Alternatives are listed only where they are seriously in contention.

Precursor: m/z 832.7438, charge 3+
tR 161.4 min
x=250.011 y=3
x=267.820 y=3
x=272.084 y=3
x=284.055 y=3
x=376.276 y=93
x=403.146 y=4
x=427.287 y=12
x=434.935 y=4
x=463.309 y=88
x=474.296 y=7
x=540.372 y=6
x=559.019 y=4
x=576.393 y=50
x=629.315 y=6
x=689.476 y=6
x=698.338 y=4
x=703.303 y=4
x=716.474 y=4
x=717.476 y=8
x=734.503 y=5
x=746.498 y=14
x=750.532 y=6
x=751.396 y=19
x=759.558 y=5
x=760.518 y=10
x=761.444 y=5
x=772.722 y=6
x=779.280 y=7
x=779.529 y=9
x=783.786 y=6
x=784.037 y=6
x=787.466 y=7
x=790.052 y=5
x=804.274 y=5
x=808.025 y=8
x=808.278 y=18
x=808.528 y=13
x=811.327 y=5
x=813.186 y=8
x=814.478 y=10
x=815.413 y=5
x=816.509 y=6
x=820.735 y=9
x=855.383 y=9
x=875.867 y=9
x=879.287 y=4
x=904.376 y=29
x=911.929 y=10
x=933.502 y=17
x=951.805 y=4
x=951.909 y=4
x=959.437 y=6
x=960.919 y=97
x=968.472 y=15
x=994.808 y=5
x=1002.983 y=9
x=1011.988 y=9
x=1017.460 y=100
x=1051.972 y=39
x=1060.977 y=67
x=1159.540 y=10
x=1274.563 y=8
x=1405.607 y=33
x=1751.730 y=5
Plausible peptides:
* (tmt)-S(ph)QLLS(ph)IQDMSEEGLLSK(tmt) - 0.99
Mods: a TMT 6/10/11-plex tag on the N-terminus, phosphorylation on S1, phosphorylation on S5 and a TMT 6/10/11-plex tag on K17
Elemental formula: C95[13C]8H178N22[15N]2O40P2S
Calculated mass: 2495.2037 Da
Precursor mass error: +2.3 ppm
Matched intensity: 34%
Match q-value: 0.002
Precursor neutral mass: 2495.210 Da
Peaks accounted for:
mz,ion
376.276,y1
463.309,y2
576.393,y3
689.476,y4
746.498,y5
751.396,b4
1159.540,b7
1274.563,b8
1405.607,b9
933.502,b6-H3PO4
403.146,int SEEG

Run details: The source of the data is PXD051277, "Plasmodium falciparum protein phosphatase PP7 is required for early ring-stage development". The sample was sourced from Plasmodium falciparum 3D7. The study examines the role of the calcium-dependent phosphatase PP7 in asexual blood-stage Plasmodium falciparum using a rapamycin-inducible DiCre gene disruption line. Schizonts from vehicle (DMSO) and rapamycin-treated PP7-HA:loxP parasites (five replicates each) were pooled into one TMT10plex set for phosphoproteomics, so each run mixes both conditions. Conditions of this sample: strain: 3D7 DiCre PP7-HA:loxP; material: schizonts (saponin-lysed parasite pellet); medium: RPMI 1640 with Albumax II in human erythrocytes; extract: SMOAC phosphopeptide enrichment, basic reversed-phase fractionation; tmt channels: vehicle (DMSO) vs rapamycin-induced PP7 disruption, 5 each; fraction: fraction 4. The digestion used trypsin. Recorded with CID fragmentation (instrument: Orbitrap Eclipse).